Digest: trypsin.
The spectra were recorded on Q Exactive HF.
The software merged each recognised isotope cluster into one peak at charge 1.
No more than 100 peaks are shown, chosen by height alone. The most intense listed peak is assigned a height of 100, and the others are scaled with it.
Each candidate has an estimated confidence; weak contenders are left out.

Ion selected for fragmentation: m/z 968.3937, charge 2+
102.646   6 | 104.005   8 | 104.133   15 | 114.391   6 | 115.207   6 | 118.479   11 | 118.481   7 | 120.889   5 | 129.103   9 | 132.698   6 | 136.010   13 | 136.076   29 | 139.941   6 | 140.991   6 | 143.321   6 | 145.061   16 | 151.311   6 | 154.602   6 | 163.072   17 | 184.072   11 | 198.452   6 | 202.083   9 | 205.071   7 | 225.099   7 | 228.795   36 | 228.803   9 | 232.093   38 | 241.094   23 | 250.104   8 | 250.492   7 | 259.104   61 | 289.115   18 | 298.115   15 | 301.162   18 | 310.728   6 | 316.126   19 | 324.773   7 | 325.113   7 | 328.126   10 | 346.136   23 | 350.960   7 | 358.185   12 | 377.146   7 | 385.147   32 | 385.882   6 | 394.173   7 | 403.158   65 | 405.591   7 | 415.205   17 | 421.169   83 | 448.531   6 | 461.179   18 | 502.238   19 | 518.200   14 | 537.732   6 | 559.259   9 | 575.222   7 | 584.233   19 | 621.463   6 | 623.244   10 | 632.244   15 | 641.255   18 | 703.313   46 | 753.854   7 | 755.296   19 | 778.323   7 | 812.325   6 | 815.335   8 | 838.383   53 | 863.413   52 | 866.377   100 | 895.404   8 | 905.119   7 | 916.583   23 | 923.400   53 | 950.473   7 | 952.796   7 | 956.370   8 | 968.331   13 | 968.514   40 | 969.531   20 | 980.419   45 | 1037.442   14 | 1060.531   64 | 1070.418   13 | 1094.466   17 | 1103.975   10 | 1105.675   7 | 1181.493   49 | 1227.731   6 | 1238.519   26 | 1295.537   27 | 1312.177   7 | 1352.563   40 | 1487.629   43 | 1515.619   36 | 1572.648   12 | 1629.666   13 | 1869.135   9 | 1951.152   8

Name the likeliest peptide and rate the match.
GSRGGSGGSYGGGGSGGGYGGGSGS (99%)

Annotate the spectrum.
immonium Y = 136.076; b2 = 145.061; y2 = 163.072; GGS-H2O internal = 184.072; GGS internal = 202.083; y3-H2O = 232.093; y3 = 250.104; GGSG internal = 259.104; y4-H2O = 289.115; b3 = 301.162; y5-H2O = 346.136; b4 = 358.185; y6-H2O = 403.158; b5 = 415.205; y6 = 421.169; b6 = 502.238; b7 = 559.259; y7 = 584.233; y8-H2O = 623.244; y8 = 641.255; b9 = 703.313; y10 = 755.296; b21++ = 815.335; a10 = 838.383; b10 = 866.377; a11 = 895.404; b11 = 923.400; y13 = 956.370; b12 = 980.419; b13 = 1037.442; y15 = 1070.418; b14 = 1094.466; b15 = 1181.493; b16 = 1238.519; b17 = 1295.537; b18 = 1352.563; a19 = 1487.629; b19 = 1515.619; b20 = 1572.648; b21 = 1629.666

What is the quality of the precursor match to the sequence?
Calculated m/z 968.3942 implies an error of -0.6 ppm.